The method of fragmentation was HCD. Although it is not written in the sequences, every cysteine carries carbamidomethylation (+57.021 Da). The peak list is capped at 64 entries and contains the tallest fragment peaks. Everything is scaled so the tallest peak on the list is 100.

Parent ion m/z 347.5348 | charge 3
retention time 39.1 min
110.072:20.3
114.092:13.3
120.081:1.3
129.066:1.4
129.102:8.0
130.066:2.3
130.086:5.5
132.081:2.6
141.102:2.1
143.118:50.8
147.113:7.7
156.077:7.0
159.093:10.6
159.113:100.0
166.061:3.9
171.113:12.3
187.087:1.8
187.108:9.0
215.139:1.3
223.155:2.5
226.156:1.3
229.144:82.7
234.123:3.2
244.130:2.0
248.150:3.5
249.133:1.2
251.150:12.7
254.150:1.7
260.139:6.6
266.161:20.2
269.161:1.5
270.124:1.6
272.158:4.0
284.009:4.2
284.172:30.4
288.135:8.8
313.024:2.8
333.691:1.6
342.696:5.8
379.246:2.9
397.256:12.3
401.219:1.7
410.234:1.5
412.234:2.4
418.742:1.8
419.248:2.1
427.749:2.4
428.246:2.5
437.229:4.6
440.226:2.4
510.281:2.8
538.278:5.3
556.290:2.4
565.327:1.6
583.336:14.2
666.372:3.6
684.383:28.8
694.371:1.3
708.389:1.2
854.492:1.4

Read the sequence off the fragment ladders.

The precursor is at m/z 347.5348, its charge is 3+, and its neutral mass is 1039.583 Da.

Stepping through the y ions from the C-terminus, beginning from water plus a proton (19.018):
y1 147.113: +128.095 = K
y2 284.172: +137.059 = H
y3 397.256: +113.084 = L/I
y4 583.336: +186.080 = W
y5 684.383: +101.047 = T
y7 854.492: +170.109 = a mass that would fit A + V, or G + L/I
Last y ion to MH+: 186.10 = a mass that would fit W, or S + V

b ions, from the N-terminus, starting at a proton (1.007):
b2 187.108: +186.101 = a mass that would fit S + V
b3 244.130: +57.022 = G

b 244.130 plus y 684.383 differs from the neutral mass plus two protons by 113.08 = L/I

Combined: [186.101]GLTWLHK. These steps give only the mass of each gap. Any L could be I.

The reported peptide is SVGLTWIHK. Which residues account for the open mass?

Gap 186.101 -> SV (186.100)
Calculated mass 1039.581 Da; observed 1039.583 Da.

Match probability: 0.99
Fragment assignments: 147.113 = y1, 284.172 = y2, 397.256 = y3, 583.336 = y4, 684.383 = y5, 342.696 = y5²⁺, 854.492 = y7, 427.749 = y7²⁺, 187.108 = b2, 244.130 = b3, 129.102 = y1-H2O, 130.086 = y1-NH3, 266.161 = y2-H2O, 379.246 = y3-H2O, 565.327 = y4-H2O, 666.372 = y5-H2O, 333.691 = y5-H2O²⁺, 418.742 = y7-H2O²⁺, 159.113 = a2, 143.118 = int(GL-CO), 171.113 = int(GL), 215.139 = int(LT), 223.155 = int(IH-CO), 251.150 = int(IH), 260.139 = int(TW-CO), 270.124 = int(TW-H2O), 288.135 = int(TW), 401.219 = int(LTW), 437.229 = int(WIH), 538.278 = int(TWIH), 110.072 = imm(H), 159.093 = imm(W), 428.246 = y7²⁺+i